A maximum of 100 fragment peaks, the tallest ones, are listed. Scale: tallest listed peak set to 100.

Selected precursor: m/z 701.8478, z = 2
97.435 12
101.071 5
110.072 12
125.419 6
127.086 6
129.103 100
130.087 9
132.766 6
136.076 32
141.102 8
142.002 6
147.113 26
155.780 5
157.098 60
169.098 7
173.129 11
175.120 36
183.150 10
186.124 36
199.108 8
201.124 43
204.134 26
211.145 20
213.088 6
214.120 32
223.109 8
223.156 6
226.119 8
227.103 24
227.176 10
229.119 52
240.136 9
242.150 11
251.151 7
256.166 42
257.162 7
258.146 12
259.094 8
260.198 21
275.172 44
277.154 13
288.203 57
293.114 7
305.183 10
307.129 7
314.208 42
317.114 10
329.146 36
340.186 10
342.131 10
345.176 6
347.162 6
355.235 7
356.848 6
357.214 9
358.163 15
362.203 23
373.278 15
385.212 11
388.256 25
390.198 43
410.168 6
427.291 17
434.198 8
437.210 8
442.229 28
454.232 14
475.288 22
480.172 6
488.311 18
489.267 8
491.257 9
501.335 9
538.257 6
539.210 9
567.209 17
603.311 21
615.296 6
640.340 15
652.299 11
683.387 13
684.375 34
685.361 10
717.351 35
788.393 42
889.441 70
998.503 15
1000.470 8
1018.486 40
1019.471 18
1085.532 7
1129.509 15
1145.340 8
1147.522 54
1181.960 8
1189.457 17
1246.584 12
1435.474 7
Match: GVVEETANNVDAGK
Estimated confidence: secure
Also possible: nothing close
Chemical formula: C57H95N17O24 | Matched intensity: 43% | Bond coverage: 12 of 13 | Species: Mus musculus | Stretches of unproven order: G1-V2
Fragment ions:
147.113: y1
204.134: y2
275.172: y3
390.198: y4
489.267: y5
603.311: y6
717.351: y7
788.393: y8
889.441: y9
1018.486: y10
1147.522: y11
1246.584: y12
157.098: b2
256.166: b3
385.212: b4
615.296: b6
130.087: y1-NH3
186.124: y2-H2O
257.162: y3-H2O
258.146: y3-NH3
1000.470: y10-H2O
1129.509: y11-H2O
129.103: a2
357.214: a4
329.146: internal NVD
358.163: internal VEE

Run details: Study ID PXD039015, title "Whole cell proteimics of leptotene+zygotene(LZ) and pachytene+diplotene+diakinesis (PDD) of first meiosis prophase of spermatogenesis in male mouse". The origin of the sample is Mus musculus. Digest: trypsin. Instrument = Q Exactive Plus; fragmentation = HCD.